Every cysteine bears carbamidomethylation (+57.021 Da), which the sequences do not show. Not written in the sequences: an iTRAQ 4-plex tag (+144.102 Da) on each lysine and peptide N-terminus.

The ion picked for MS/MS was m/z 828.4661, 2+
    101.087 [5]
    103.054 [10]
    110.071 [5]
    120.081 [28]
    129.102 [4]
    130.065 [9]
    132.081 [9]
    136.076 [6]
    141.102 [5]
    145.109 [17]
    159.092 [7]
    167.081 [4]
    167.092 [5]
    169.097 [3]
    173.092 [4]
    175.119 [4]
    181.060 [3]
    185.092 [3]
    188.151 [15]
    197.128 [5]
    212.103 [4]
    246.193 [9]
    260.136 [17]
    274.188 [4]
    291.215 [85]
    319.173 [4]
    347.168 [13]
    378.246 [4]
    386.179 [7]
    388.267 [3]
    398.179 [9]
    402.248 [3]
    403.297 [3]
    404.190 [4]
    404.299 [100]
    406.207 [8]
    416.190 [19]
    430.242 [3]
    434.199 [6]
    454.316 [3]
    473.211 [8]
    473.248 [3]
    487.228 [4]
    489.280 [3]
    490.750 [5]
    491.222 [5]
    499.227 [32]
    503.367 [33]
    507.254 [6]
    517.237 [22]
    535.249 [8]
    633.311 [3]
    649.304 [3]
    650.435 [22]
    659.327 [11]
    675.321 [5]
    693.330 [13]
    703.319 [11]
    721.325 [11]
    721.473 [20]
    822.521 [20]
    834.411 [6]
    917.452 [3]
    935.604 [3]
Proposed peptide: DSSTWLTAFVLK (high, 99%)
Mods: only the fixed ones
Molecular formula: C72[13C]6H122N16[15N]2O21
Precursor error: +0.2 ppm
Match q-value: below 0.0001
Protein match: Complement C4-A (C4A, P0C0L4)
Position in protein: 1073-1084
Residues the ladder does not order: none
Interpreted peaks:
Imm-F: 120.081
whole tag: 145.109
Imm-W: 159.092
internal TA: 173.092
b1: 260.136
y1-NH3: 274.188
y1: 291.215
a2: 319.173
b2: 347.168
y2: 404.299
a3: 406.207
b3-H2O: 416.190
b3: 434.199
y3: 503.367
a4: 507.254
b4-H2O: 517.237
b4: 535.249
y4: 650.435
a5: 693.330
b5-H2O: 703.319
b5: 721.325
y5: 721.473
y6: 822.521
b6: 834.411
b7-H2O: 917.452
y7: 935.604

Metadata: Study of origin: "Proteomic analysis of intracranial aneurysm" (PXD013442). The material is from Homo sapiens. The sample: material: brain vessel tissue; groups in itraq mix: control and three intracranial aneurysm subgroups (pooled). The protease here was trypsin. The mass spectrometer used was LTQ Orbitrap, with HCD as the fragmentation method.